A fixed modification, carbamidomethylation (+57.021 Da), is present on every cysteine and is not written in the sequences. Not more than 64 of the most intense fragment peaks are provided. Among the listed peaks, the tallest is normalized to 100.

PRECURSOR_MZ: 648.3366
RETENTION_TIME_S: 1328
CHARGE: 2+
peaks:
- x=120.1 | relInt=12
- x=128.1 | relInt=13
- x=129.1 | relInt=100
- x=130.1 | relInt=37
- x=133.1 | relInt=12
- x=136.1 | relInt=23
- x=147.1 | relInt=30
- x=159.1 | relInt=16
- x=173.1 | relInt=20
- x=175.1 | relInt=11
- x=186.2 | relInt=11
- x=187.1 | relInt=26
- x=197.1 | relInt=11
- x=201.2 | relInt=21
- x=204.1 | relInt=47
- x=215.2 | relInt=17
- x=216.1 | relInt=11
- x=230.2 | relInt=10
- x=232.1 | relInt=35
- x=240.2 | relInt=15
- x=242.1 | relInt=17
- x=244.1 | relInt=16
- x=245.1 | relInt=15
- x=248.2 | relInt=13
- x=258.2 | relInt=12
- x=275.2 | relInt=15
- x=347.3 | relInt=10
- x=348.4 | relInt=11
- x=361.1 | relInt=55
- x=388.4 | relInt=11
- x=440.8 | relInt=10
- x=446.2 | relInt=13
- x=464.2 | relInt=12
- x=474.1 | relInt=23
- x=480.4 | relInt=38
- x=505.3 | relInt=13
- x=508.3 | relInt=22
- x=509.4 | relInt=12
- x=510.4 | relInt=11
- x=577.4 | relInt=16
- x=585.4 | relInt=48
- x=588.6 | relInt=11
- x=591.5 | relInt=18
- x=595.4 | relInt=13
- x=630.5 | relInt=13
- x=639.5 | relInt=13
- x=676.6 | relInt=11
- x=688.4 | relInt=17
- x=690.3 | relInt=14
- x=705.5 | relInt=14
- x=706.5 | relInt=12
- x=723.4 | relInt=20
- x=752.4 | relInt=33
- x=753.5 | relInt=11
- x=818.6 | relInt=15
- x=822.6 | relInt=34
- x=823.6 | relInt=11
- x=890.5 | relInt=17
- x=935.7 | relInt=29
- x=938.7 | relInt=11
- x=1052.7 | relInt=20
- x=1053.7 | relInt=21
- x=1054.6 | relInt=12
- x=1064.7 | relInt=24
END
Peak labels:
ion	m/z
y1	147.1
y4	480.4
y5	595.4
y6	723.4
y7	822.6
y8	935.7
y9	1064.7
b2	232.1
b3	361.1
b4	474.1
y1-H2O	129.1
y2-H2O	242.1
a1	133.1
a2	204.1
a4	446.2
precursor-H2O²⁺	639.5
immonium Y	136.1
y7+i	823.6
Peptide call: CAEIVKDYGIK
Est. probability: 0.85
Runners-up: CAEIVKDYIGK (prob. 0.10)
PTMs: only the fixed ones; Elemental formula: C57H94N14O18S; Calculated monoisotopic mass: 1294.6591 Da; Error: -0.4 ppm; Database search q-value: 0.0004; Protein: Small ribosomal subunit protein uS11 (rpsK, P57568); Protein positions: 72-82; Stretches of unproven order: C1-A2, Y8-I10

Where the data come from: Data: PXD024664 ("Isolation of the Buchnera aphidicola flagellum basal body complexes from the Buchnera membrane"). Taxonomy: Buchnera aphidicola str. APS (Acyrthosiphon pisum). Buchnera cells isolated from pea aphids, lysed (lysozyme, EDTA, Triton, DNase), pH 10, 5000g spins, 30,000g pellet in TET buffer; SDS-PAGE bands excised; C18 nanoLC-MS/MS on Orbitrap Fusion, HCD; SEQUEST/Proteome Discoverer. Recorded for this sample: strain: APS (symbiont of Acyrthosiphon pisum); material: Buchnera cells isolated from pea aphids; host: Acyrthosiphon pisum line LSR1, 4th instar. The digestion used trypsin. The mass spectrometer was Orbitrap Fusion. Fragment m/z values are accurate only to about 0.5.